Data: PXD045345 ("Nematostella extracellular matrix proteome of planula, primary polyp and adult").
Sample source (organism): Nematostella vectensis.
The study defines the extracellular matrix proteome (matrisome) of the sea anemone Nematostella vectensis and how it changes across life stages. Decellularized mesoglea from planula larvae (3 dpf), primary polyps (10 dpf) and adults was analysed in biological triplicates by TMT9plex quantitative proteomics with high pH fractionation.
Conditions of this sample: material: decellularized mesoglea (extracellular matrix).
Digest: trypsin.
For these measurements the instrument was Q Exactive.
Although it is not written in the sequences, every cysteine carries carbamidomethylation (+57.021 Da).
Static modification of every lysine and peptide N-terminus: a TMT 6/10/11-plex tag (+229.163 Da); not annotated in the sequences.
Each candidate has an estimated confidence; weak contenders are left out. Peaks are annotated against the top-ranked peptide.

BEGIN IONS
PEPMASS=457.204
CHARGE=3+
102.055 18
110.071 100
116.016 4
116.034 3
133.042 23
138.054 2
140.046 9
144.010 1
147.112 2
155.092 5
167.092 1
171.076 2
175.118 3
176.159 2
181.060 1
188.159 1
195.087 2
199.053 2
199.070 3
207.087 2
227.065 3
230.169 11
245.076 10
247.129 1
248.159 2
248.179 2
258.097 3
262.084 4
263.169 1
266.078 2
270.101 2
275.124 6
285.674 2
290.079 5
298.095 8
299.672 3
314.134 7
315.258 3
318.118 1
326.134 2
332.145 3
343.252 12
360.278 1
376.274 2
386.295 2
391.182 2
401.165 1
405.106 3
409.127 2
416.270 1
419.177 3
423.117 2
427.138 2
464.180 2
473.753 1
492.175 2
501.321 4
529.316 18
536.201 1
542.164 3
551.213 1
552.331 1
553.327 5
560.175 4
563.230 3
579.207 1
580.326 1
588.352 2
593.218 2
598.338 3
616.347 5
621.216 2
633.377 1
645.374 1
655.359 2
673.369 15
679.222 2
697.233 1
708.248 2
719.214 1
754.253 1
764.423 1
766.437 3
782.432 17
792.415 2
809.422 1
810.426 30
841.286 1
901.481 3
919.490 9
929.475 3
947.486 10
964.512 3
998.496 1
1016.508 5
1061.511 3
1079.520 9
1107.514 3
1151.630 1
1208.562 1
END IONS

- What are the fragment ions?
  102.055 → Imm-E
110.071 → Imm-H
116.034 → y1-H2O
133.042 → Imm-C(cam)
167.092 → internal-GH-CO
195.087 → internal-GH
230.169 → tag ion
245.076 → y2-H2O
247.129 → internal-HH-CO
262.084 → internal-CE-CO
270.101 → internal-HC-CO
275.124 → internal-HH
290.079 → internal-CE
298.095 → internal-HC
315.258 → a1
332.145 → internal-GHH
343.252 → b1
405.106 → y3-H2O
409.127 → internal-HCE-H2O
419.177 → internal-SGHH
423.117 → y3
427.138 → internal-HCE
492.175 → internal-GHHC
501.321 → a3
529.316 → b3
542.164 → y4-H2O
560.175 → y4
588.352 → a4
598.338 → b4-H2O
616.347 → b4
645.374 → a5
655.359 → b5-H2O
673.369 → b5
679.222 → y5-H2O
697.233 → y5
754.253 → y6
782.432 → a6
792.415 → b6-H2O
810.426 → b6
841.286 → y7
919.490 → a7
929.475 → b7-H2O
947.486 → b7
1079.520 → a8
1107.514 → b8

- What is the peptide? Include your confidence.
  LDASGHHCED, 99%